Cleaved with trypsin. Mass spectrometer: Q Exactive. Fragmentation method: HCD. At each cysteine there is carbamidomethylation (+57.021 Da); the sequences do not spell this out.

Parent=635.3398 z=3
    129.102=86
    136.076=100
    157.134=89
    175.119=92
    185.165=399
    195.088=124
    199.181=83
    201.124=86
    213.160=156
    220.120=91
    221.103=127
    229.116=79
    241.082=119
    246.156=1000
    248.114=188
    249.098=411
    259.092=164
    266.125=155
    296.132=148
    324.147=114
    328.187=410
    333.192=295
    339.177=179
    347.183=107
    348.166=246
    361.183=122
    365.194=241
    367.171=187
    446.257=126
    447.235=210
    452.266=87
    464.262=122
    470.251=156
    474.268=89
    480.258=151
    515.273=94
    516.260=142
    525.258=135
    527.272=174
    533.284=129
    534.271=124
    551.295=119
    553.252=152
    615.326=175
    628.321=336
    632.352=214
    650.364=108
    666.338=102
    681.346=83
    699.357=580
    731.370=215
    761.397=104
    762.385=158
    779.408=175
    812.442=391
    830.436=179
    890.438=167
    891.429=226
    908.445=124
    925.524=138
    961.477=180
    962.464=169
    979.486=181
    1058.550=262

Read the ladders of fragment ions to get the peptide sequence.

The neutral mass of the precursor (m/z 635.3398, 3+) is 1902.998 Da.

y series from the C-terminal end, starting value H2O + H+ (19.018):
y2 333.192: +314.174 = a mass that would fit K + W
y3 470.251: +137.059 = H
y4 527.272: +57.021 = G
y5 628.321: +101.049 = T
y6 699.357: +71.036 = A
y7 812.442: +113.085 = L/I
y8 925.524: +113.082 = L/I
Final y -> MH+: 978.48 = an unread stretch

b ladder as read from the N-terminus, with a proton (1.007) as the base:
b2 266.125: +265.118 = a mass that would fit H + Q
b3 365.194: +99.069 = V
b4 464.262: +99.068 = V
b5 551.295: +87.033 = S
b6 650.364: +99.069 = V
b7 779.408: +129.044 = E
b8 908.445: +129.037 = E
b9 979.486: +71.041 = A

That gives <gap 265.118>VVSVEEALLATGH<gap 314.174>; these steps do not settle the rest. Read L as L or I.

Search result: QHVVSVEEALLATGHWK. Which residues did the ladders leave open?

QH weighs 265.117, for the gap of 265.118.
WK weighs 314.174, for the gap of 314.174.
Total: 1902.995 Da calculated, 1902.998 Da from the precursor.

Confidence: confident, 99%
Peak assignments: 699.357 [y6]; 249.098 [b2-NH3]; 812.442 [y7]; 628.321 [y5]; 333.192 [y2]; 348.166 [b3-NH3]; 365.194 [b3]; 891.429 [b8-NH3]; 632.352 [b6-H2O]; 447.235 [b4-NH3]; 248.114 [b2-H2O]; 367.171 [internal ATGH]; 979.486 [b9]; 961.477 [b9-H2O]; 779.408 [b7]; 527.272 [y4]; 962.464 [b9-NH3]; 890.438 [b8-H2O]; 259.092 [internal EE]; 762.385 [b7-NH3]; 470.251 [y3]; 266.125 [b2]; 925.524 [y8]; 533.284 [b5-H2O]; 908.445 [b8]; 534.271 [b5-NH3]; 195.088 [internal GH]; 464.262 [b4]; 551.295 [b5]; 241.082 [internal EE-H2O]; 324.147 [internal HW]; 650.364 [b6]; 347.183 [b3-H2O]; 761.397 [b7-H2O]; 129.102 [y1-H2O]; 681.346 [y6-H2O]
Probable second peptide in the scan: IVDLVQELDAR, charge 2, m/z 635.85; its peaks: 175.119 [y1]; 213.160 [b2]; 246.156 [y2]; 328.187 [b3]; 361.183 [y3]; 474.268 [y4]; 731.370 [y6]; 830.436 [y7]; 1058.550 [y9]